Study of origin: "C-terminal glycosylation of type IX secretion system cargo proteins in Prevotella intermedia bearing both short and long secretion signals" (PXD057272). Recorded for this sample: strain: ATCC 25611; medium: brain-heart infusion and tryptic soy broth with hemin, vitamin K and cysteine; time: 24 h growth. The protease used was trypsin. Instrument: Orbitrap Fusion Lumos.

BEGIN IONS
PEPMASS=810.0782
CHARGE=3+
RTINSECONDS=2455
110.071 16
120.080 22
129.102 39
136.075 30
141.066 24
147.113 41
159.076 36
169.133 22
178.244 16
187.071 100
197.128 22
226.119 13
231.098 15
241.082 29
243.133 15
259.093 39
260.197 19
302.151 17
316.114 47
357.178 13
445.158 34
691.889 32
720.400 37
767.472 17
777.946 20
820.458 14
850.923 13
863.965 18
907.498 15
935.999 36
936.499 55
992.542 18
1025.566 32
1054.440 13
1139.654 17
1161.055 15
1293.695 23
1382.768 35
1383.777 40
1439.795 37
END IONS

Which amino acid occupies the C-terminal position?
K = lysine.

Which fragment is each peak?
147.113 y1 +K, 260.197 y2 +L, 767.472 y6, 1025.566 y8 +EE, 1382.768 y11 +PFI, 691.889 y11^2, 1439.795 y12 +G, 720.400 y12^2, 820.458 y14^2 +SL, 863.965 y15^2 +S, 907.498 y16^2 +S, 935.999 y17^2 +G, 992.542 y18^2 +I, 187.071 b2 +GE, 316.114 b3 +E, 445.158 b4 +E, 129.102 y1-H2O, 159.076 a2, 231.098 internal-EE-CO, 241.082 internal-EE-H2O, 243.133 internal-EI, 259.093 internal-EE, 302.151 internal-GPF, 110.071 immonium H, 120.080 immonium F, 936.499 y17^2 isotope, 1383.777 y11 isotope

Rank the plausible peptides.
1. GEEEIGSSSLGPFIEEHKELLK (confident, 99%)